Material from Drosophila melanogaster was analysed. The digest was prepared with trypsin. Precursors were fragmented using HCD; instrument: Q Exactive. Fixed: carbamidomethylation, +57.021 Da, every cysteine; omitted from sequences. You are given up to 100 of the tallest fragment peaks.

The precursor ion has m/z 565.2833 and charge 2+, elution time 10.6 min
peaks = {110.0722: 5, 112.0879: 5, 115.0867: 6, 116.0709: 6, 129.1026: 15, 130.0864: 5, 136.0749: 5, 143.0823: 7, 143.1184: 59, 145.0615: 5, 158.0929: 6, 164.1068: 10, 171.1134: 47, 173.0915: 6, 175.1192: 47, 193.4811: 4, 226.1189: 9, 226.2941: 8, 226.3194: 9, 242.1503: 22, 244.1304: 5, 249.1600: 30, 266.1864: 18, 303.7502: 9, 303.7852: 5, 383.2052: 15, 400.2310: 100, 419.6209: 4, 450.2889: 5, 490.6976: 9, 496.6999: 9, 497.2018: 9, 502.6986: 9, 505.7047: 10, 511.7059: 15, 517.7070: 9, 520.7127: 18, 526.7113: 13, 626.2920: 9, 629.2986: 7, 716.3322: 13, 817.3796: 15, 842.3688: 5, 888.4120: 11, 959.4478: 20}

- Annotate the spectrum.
  y1 at 175.1192, y3 at 400.2310, y5 at 629.2986, y6 at 716.3322, y7 at 817.3796, y8 at 888.4120, y9 at 959.4478, b2 at 171.1134, b3 at 242.1503, y1-NH3 at 158.0929, y3-NH3 at 383.2052, a2 at 143.1184, int AA-CO at 115.0867, int AA at 143.0823, int AT at 173.0915, int PQ at 226.1189, int AAT at 244.1304, Imm-R-NH3 at 112.0879

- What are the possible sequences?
  * AVAATSNDPQR: 99%

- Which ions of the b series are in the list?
  b2 and b3.

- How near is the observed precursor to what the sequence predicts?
  Error in ppm: -0.3 (calculated m/z 565.2835).

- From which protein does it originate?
  Mitochondrial import receptor subunit TOM22 homolog (mge, Q9VZL1), residues 31 to 41.

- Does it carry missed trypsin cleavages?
  Count: 0.